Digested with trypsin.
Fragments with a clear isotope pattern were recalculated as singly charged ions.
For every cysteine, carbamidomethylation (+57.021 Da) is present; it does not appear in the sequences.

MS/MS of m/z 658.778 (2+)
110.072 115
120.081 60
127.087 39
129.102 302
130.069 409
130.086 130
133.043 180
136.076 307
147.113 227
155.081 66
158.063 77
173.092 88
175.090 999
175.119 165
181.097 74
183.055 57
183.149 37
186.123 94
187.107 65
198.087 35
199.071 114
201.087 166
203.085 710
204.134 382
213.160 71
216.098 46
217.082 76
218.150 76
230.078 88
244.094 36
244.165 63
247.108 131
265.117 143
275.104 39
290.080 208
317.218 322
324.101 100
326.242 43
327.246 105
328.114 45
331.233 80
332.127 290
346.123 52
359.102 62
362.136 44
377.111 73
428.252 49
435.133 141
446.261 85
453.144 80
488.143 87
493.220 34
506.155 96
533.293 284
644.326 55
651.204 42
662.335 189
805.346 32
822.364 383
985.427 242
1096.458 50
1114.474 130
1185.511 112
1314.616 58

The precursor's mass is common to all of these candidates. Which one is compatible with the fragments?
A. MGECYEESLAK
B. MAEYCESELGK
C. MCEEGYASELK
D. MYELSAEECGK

B, that is, MAEYCESELGK.

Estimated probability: 0.99
Fragment ions:
mz,ion
175.090,a2
203.085,b2
822.364,y7
204.134,y2
317.218,y3
136.076,imm Y
129.102,y1-H2O
332.127,b3
533.293,y5
985.427,y8
147.113,y1
290.080,internal-CE
662.335,y6
133.043,imm C(cam)
201.087,internal-AE
435.133,internal-EYC-H2O
1114.474,y9
130.086,y1-NH3
199.071,internal-ES-H2O
1185.511,y10
324.101,internal-YC
506.155,internal-CESE
186.123,y2-H2O
173.092,internal-AE-CO
446.261,y4
453.144,internal-EYC
217.082,internal-ES
377.111,internal-CES
187.107,y2-NH3
359.102,internal-CES-H2O
644.326,y6-H2O
346.123,internal-ESE
1096.458,y9-H2O
428.252,y4-H2O
328.114,internal-ESE-H2O
493.220,y8 2+
805.346,y7-NH3